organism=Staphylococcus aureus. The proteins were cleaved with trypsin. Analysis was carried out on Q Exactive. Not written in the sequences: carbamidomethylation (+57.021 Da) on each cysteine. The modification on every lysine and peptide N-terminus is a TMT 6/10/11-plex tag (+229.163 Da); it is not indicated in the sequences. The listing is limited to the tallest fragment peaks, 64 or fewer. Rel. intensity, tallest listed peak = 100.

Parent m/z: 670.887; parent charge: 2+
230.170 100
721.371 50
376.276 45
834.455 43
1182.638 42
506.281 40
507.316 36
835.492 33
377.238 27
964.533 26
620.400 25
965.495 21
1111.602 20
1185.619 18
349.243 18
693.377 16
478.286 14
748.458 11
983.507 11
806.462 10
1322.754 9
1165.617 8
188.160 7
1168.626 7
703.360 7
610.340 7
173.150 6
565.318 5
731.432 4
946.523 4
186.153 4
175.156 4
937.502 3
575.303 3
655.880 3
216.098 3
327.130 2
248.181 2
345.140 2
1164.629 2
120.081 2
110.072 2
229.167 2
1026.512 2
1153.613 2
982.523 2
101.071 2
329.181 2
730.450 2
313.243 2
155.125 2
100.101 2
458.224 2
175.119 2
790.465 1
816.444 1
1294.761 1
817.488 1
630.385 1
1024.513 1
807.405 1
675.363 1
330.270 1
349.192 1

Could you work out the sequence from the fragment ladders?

Neutral mass 1339.759 Da (precursor m/z 670.887, 2+).

Reading the y ions from the C-terminus, with water plus a proton (19.018) as the start:
y1 376.276: +357.258 = K(+229.16)
y2 507.316: +131.040 = M
y3 620.400: +113.084 = L/I
y4 748.458: +128.058 = Q
y5 835.492: +87.034 = S
y6 964.533: +129.041 = E
Subtract the last y ion from the whole peptide (MH+): 376.23 = F with the terminal +229.16

Reading from the N-terminal end, the b series starts at a proton (1.007):
b1 377.238: +376.231 = F with the terminal +229.16
b2 506.281: +129.043 = E
b4 721.371: +215.090 = possibly N + T, or Q + S
b5 834.455: +113.084 = L/I
b6 965.495: +131.040 = M
Last b ion to whole peptide (MH+, less water): 357.26 = K(+229.16)

FESQLMK, calculated mass 1339.758 Da, is the peptide that was matched. The steps do not tell L from I, so the letters chosen there are not shown by the ladders.

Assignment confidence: almost certain, 99%
Identified fragments: 101.071 = imm(Q); 120.081 = imm(F); 216.098 = int SQ; 230.170 = whole tag; 327.130 = int ESQ-H2O; 329.181 = int SQL; 345.140 = int ESQ; 349.243 = a1; 376.276 = y1; 377.238 = b1; 458.224 = int ESQL; 478.286 = a2; 506.281 = b2; 507.316 = y2; 565.318 = a3; 575.303 = b3-H2O; 620.400 = y3; 693.377 = a4; 703.360 = b4-H2O; 721.371 = b4; 730.450 = y4-H2O; 731.432 = y4-NH3; 748.458 = y4; 806.462 = a5; 816.444 = b5-H2O; 834.455 = b5; 835.492 = y5; 937.502 = a6; 946.523 = y6-H2O; 964.533 = y6; 965.495 = b6